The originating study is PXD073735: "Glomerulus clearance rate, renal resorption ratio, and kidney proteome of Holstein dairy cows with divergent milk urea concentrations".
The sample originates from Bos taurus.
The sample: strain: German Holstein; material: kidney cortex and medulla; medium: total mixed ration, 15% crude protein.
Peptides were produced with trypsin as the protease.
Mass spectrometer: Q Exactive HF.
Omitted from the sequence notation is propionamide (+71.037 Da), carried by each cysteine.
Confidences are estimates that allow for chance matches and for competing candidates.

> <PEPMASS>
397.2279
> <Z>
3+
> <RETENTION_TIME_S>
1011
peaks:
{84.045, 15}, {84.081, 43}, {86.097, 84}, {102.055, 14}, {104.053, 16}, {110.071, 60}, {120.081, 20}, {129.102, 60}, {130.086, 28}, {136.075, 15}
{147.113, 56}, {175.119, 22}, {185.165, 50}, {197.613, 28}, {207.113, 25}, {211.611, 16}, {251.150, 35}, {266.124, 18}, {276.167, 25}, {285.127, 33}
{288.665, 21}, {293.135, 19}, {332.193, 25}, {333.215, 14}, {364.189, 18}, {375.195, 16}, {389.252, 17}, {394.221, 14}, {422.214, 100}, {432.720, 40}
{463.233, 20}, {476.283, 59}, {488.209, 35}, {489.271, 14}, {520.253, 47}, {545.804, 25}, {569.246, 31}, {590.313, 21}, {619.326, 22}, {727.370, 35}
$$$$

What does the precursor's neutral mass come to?
With 1.00728 as the proton mass, (m/z − 1.00728) × 3 = 1188.662 Da.

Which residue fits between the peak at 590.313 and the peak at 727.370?
Spacing 137.057 -> histidine (H), residue mass 137.059.

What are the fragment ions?
y1 147.113
y3 333.215
y6 590.313
y7 727.370
y7^2 364.189
y8^2 432.720
y10^2 545.804
y1-H2O 129.102
y1-NH3 130.086
a2 185.165
Imm-K-NH3 84.081
Imm-L/I 86.097
Imm-H 110.071

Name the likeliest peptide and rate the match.
#1 VLLHHAAN[Deamidated]SVK - 0.95

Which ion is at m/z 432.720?
That's y8^2 at m/z 432.720, in other words the last 8 residues (HHAANSVK), charge 2+.

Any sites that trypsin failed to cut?
No missed sites.

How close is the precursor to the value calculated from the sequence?
Referenced to the computed m/z of 397.2278, the error is +0.3 ppm.

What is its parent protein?
Succinate-semialdehyde dehydrogenase (ALDH5A1, A0AAA9TXM1), residues 282 to 292.